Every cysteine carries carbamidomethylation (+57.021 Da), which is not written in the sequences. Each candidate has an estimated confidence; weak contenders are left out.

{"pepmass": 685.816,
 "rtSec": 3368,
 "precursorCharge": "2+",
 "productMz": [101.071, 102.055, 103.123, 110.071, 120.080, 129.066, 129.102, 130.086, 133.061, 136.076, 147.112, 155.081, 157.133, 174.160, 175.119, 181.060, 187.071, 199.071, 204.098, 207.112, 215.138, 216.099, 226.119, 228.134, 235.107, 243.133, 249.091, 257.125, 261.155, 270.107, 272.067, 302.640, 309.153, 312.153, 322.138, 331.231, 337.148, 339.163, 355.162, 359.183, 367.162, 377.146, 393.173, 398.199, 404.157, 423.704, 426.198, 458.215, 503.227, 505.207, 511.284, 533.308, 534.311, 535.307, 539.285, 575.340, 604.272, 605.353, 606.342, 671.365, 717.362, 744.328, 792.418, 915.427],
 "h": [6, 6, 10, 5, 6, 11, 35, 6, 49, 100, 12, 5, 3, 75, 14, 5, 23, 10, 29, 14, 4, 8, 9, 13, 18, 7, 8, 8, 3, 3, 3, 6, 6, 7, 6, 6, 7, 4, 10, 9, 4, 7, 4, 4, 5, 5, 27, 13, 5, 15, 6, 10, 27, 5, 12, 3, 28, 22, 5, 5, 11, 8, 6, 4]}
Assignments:
ion	m/z
y1+	133.061
y2+	204.098
y3+	367.162
b2+	249.091
b3+	377.146
b4+	505.207
b5+	604.272
b6+	717.362
y2-NH3+	187.071
b8-H2O+	915.427
int SAY	322.138
int SAYA	393.173
int M(ox)QQ	404.157
int M(ox)QQV	503.227
immonium Q	101.071
immonium E	102.055
immonium Y	136.076
Suggested sequence: TM(ox)QQVLESAYAN
Est. probability: 99%
Mods: oxidation on M2 | Monoisotopic mass: 1369.6184 Da | Share of listed intensity explained: 38% | Observed mass: 1369.617 Da

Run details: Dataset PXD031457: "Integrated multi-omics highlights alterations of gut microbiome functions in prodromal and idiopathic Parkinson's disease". Recorded for this sample: organism: human gut metagenome; material: feces. The sample was digested using trypsin. Analysis was carried out on Q Exactive HF.